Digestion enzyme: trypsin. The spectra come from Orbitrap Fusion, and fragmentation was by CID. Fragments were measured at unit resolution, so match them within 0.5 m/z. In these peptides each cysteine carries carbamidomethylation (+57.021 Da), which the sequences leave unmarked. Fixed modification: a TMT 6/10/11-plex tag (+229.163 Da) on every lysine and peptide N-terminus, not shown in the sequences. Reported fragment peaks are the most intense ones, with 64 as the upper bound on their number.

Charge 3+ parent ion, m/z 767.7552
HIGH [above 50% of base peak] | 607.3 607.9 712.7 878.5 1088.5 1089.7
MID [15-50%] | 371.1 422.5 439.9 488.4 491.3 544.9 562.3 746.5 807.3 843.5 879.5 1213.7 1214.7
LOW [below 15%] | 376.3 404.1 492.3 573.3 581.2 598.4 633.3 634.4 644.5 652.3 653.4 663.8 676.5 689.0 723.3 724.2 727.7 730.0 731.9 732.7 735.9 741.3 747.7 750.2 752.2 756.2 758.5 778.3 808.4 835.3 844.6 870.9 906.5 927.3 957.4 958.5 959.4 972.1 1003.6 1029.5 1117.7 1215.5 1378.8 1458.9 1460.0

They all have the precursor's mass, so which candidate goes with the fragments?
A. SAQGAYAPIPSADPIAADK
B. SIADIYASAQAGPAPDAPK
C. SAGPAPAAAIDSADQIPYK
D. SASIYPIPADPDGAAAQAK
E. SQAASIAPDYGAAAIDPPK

Result: A, SAQGAYAPIPSADPIAADK.

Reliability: very high
Peak identities:
376.3,y1+
422.5,y6++
439.9,b7++
488.4,b8++ or a3+
491.3,y2+
492.3,y2+ isotope
544.9,b9++
562.3,y3+
573.3,b4+
598.4,y10-H2O++
607.3,y10++
633.3,y4+
634.4,y4+ isotope
644.5,b5+
712.7,y12++
730.0,b13++
746.5,y5+
807.3,b6+
808.4,b6+ isotope
835.3,b15++
843.5,y6+
870.9,b16++
878.5,b7+
879.5,b7+ isotope
906.5,b17++
958.5,y7+ or b8-NH3+
1029.5,y8+
1088.5,b9+
1213.7,y10+
1214.7,y10+ isotope
1458.9,b13+
1460.0,b13+ isotope